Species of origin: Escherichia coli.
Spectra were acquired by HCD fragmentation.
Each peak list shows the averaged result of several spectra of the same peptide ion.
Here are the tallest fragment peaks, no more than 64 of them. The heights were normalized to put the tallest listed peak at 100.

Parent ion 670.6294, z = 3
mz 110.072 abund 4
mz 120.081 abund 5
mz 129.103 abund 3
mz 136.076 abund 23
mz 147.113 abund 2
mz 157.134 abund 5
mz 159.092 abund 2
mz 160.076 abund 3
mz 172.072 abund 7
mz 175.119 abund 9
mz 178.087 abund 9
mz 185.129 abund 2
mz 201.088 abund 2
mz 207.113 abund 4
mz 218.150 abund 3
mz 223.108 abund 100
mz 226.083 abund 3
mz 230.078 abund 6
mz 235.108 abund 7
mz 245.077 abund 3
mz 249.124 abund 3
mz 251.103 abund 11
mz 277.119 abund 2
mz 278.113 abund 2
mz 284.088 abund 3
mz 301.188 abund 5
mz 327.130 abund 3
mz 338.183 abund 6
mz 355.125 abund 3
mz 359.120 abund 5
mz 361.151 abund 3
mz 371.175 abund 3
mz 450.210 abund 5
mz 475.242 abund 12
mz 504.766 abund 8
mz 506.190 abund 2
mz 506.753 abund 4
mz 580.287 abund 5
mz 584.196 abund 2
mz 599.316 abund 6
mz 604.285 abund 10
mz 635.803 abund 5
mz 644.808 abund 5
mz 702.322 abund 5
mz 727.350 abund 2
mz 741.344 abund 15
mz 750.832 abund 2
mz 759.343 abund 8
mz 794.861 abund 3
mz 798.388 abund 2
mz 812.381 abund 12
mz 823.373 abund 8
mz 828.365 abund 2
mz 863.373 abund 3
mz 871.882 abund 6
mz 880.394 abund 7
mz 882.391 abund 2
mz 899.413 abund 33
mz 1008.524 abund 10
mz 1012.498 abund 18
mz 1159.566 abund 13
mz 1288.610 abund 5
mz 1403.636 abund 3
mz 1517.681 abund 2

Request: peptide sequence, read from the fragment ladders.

Precursor m/z 670.6294, charge 3+, neutral mass 2008.866 Da.

y ions: C-terminus first, starting mass water plus a proton (19.018):
y1 175.119: +156.101 = R
y2 338.183: +163.064 = Y
y3 475.242: +137.059 = H
y4 604.285: +129.043 = E
y5 741.344: +137.059 = H
y6 812.381: +71.037 = A
y7 899.413: +87.032 = S
y8 1012.498: +113.085 = L/I
y9 1159.566: +147.068 = F
y10 1288.610: +129.044 = E
y11 1403.636: +115.026 = D
y12 1517.681: +114.045 = N
Remaining mass between the last y ion and MH+: 492.19 = a stretch of undetermined residues

Sequence with mass gaps: {492.19}NDEFLSAHEHYR. L = Leu or Ile.

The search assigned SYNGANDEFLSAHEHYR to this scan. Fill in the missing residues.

SYNGA weighs 492.197, for the gap of 492.19.
Calculated mass 2008.866 Da; observed 2008.866 Da.

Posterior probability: 0.99
Peaks accounted for: 223.108 a_2, 899.413 y_7, 136.076 imm(Y), 1012.498 y_8, 741.344 y_5, 1159.566 y_9, 812.381 y_6, 475.242 y_3, 251.103 b_2, 604.285 y_4, 175.119 y_1, 759.343 y_12²⁺, 823.373 y_14²⁺, 172.072 int. NG, 880.394 y_15²⁺, 338.183 y_2, 871.882 y_15-NH3²⁺, 230.078 int. ND, 580.287 y_9²⁺, 359.120 int. NDE, 450.210 y_7²⁺, 1288.610 y_10, 644.808 y_10²⁺, 635.803 y_10-H2O²⁺, 702.322 y_11²⁺, 120.081 imm(F), 506.753 y_8²⁺, 110.072 imm(H), 1403.636 y_11, 794.861 y_13²⁺, 371.175 y_5²⁺, 245.077 int. DE, 249.124 int. EF-CO, 750.832 y_12-NH3²⁺, 1517.681 y_12, 278.113 int. YN, 277.119 int. EF, 882.391 y_7-NH3, 506.190 int. NDEF